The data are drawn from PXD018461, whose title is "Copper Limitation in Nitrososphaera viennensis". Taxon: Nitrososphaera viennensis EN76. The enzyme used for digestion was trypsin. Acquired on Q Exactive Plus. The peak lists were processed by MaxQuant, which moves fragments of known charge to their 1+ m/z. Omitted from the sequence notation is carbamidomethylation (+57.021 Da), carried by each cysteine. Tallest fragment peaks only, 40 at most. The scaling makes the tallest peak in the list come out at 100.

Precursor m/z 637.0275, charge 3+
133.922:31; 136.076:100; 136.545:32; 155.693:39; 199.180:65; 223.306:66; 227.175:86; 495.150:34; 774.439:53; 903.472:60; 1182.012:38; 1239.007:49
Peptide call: IIFVSAYVLETLQDAVK (low)
Observed mass: 1908.061 Da
Peaks accounted for: 774.44 y7; 903.47 y8 +E; 227.18 b2 +II; 199.18 a2; 136.08 Y immonium